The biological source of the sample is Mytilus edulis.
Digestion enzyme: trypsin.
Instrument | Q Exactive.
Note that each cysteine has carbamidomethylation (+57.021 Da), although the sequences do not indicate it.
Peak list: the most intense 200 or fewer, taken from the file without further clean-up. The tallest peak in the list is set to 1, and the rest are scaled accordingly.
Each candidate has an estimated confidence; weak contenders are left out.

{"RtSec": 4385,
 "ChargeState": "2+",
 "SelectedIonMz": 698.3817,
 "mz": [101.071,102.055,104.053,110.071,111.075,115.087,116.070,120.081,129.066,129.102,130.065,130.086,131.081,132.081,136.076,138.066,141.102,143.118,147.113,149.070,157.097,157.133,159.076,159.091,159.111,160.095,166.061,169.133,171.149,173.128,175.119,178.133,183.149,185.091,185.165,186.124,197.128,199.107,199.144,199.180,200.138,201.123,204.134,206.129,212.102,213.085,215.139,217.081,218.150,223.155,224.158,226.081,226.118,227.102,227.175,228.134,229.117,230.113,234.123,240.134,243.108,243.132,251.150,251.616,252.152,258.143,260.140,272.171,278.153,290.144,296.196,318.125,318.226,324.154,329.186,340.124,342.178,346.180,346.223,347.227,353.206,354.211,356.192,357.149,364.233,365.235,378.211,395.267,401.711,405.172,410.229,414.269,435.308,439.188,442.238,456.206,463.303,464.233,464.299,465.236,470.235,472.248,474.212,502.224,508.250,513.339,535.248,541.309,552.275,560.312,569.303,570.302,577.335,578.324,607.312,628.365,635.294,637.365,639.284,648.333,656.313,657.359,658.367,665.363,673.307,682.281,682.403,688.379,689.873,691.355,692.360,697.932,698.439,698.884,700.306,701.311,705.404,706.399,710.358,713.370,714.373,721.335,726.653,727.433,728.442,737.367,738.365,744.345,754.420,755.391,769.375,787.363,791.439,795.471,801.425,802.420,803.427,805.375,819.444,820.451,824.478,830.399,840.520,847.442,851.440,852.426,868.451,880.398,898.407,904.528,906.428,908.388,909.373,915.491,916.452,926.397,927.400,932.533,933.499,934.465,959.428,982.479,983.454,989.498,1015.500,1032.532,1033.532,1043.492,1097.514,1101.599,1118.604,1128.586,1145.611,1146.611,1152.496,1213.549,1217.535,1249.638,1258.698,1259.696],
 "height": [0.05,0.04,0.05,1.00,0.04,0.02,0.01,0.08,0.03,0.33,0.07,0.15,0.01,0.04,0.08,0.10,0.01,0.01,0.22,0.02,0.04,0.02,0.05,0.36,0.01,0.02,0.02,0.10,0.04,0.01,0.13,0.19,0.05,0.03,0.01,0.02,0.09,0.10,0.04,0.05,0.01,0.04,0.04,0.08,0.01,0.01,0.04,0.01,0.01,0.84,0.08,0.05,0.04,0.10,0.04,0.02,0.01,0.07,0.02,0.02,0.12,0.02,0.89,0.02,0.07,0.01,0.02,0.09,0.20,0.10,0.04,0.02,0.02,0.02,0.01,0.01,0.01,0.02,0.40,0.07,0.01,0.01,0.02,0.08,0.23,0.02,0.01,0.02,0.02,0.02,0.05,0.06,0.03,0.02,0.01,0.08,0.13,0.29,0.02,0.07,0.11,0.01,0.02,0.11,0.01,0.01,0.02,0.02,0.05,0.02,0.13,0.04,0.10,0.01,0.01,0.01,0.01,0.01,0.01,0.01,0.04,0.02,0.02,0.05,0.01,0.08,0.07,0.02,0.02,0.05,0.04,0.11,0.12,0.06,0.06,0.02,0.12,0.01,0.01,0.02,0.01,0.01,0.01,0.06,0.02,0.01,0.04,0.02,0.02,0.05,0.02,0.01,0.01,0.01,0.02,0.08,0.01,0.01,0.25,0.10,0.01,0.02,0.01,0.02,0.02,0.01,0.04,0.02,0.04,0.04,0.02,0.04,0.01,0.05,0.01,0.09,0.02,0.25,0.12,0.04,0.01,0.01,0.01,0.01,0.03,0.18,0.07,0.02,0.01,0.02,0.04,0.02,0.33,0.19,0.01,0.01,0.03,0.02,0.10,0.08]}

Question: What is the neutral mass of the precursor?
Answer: The calculation (m/z − 1.00728) × 2 returns 1394.749 Da.

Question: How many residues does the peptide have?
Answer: It has 11 residues.

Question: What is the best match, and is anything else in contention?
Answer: HLIVNQNIWMK
Assignment confidence: 99%
Not ruled out: -

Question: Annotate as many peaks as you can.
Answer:
mz,ion
147.113,y1
278.153,y2
464.233,y3
691.355,y5
346.180,y5^2+
1032.532,y8
1145.611,y9
1258.698,y10
251.150,b2
364.233,b3
463.303,b4
577.335,b5
705.404,b6
353.206,b6^2+
819.444,b7
410.229,b7^2+
932.533,b8
1118.604,b9
1249.638,b10
129.102,y1-18
130.086,y1-17
1015.500,y8-17
508.250,y8-17^2+
1128.586,y9-17
346.223,b3-18
560.312,b5-17
688.379,b6-17
801.425,b7-18
802.420,b7-17
401.711,b7-17^2+
915.491,b8-17
1101.599,b9-17
223.155,a2
435.308,a4
689.873,parent-17^2+
199.180,int(LI-28)
200.138,int(NI-28)
227.175,int(LI)
228.134,int(NI)
243.108,int(NQ)
318.125,int(WM)
342.178,int(VNQ)
356.192,int(QNI)
357.149,int(NQN)
470.235,int(NQNI)
101.071,imm(Q)
104.053,imm(M)
110.071,imm(H)
159.091,imm(W)
111.075,imm(H) iso1
160.095,imm(W) iso1
224.158,a2 iso1
252.152,b2 iso1
347.227,b3-18 iso1
365.235,b3 iso1
465.236,y3 iso1
692.360,y5 iso1
803.427,b7-17 iso1
820.451,b7 iso1
1033.532,y8 iso1
1146.611,y9 iso1
1259.696,y10 iso1